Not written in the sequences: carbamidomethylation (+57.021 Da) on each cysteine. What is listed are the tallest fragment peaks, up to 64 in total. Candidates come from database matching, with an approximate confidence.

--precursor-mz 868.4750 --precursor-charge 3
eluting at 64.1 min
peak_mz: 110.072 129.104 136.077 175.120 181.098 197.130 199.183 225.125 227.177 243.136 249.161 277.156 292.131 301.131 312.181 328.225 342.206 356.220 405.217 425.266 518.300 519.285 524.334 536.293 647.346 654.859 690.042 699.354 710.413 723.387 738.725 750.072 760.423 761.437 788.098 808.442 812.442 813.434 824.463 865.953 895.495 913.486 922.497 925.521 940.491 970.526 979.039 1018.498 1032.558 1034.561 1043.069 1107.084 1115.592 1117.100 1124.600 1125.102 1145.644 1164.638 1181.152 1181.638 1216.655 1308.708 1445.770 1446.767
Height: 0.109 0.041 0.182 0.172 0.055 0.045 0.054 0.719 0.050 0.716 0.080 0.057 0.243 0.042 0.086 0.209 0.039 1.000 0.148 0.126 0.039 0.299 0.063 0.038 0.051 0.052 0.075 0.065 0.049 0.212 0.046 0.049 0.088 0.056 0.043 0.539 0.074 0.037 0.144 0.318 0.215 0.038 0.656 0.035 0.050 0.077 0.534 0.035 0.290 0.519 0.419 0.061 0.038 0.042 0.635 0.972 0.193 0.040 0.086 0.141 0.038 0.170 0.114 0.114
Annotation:
110.072  imm(H)
136.077  imm(Y)
175.120  y1+
199.183  internal LL-CO
225.125  b2-H2O+
227.177  internal LL
243.136  b2+
249.161  internal LY-CO
277.156  internal LY
292.131  internal YQ
301.131  internal HY
312.181  y2+
328.225  a3+
342.206  internal ILD
356.220  b3+
405.217  internal LYQ
425.266  y3+
518.300  internal LLYQ
519.285  b4+
524.334  y4+
647.346  b5+
654.859  y10++
710.413  y5+
723.387  y11++
750.072  y18+++
760.423  b6+
808.442  y13++
824.463  y6+
865.953  y14++
895.495  y7+
913.486  y15-H2O++
922.497  y15++
970.526  b8-H2O+
979.039  y16++
1032.558  y8+
1034.561  y17-NH3++
1043.069  y17++
1115.592  y18-H2O++
1124.600  y18++
1125.102  y18++ iso1
1145.644  y9+
1181.152  y19++
1308.708  y10+
1445.770  y11+
1446.767  y11+ iso1
Possible sequences:
#1 (ac)-SLLYQILDGIHYLHANWVLHR (prob. 0.99)
Molecular formula: C123H183N33O30
Calculated mass: 2602.3809 Da
Error: +8.6 ppm
Share of listed intensity explained: 92%
Bonds covered: 18 of 20

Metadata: This sample is of Homo sapiens origin. Enzyme used for proteolysis: trypsin. Frag. method: HCD.